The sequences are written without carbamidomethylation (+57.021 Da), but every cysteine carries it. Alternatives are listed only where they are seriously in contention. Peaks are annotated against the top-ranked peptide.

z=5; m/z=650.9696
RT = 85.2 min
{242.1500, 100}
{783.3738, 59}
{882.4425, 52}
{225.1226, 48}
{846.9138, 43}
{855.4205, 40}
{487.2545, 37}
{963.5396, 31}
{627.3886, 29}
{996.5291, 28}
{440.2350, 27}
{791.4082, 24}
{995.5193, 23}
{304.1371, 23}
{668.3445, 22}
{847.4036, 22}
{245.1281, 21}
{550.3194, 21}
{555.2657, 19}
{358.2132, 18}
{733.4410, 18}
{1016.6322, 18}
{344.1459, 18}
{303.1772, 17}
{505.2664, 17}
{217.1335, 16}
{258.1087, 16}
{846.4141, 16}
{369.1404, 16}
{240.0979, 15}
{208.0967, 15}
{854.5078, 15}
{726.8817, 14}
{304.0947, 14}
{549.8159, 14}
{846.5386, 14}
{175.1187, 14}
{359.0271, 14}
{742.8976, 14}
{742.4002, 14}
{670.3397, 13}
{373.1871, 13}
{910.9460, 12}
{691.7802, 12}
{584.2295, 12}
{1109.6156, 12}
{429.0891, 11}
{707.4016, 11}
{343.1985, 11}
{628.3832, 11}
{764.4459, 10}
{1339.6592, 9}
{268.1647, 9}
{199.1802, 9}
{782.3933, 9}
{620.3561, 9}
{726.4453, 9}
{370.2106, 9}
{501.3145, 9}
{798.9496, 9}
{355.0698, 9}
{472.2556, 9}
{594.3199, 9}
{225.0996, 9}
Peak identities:
m/z 175.12: y1
m/z 501.31: y4
m/z 963.54: y8
m/z 594.32: y10^2
m/z 707.40: y12^2
m/z 303.18: b6^2
m/z 742.40: b14^2
m/z 798.95: b15^2
m/z 742.90: b14^2 iso1
Best match: TPVHVAISNQHSVIIQLLISHPDIHLNVR
Chance of being right: 90%
Chemical formula: C146H240N44O40
Calculated mass: 3249.8098 Da
Precursor error: +0.5 ppm
Intensity explained: 10%
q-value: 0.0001
Protein match: Rabankyrin-5 (ANKFY1, A0A3Q1MD15)
Position in protein: 829-857
Taxon: Bos taurus
Neutral mass: 3249.812 Da
Residues whose order the peaks leave open: T1-A6, I7-I14, Q16-L17, S20-H21, P22-H25, L26-V28
Probable co-eluting peptide: LQQELDDLLVDLDHQR (3+), giving b2 242.15, b3 370.21, y3 440.24, y4 555.27, y5 668.34, y6 783.37, y7 882.44

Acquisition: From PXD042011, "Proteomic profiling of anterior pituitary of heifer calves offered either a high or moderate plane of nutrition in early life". The sample was prepared from Bos taurus. Frozen pituitary tissue was bead-homogenised and the protein extracted, then digested with the PreOmics iST kit. Label-free LC-MS/MS used an M-Class UPLC coupled to a Q Exactive HF-X in random order. Proteins were quantified with MaxQuant. Experimental condition: material: anterior pituitary; treatment: high plane of nutrition; time: 21 weeks of age. The protease used was trypsin. Fragmentation by HCD.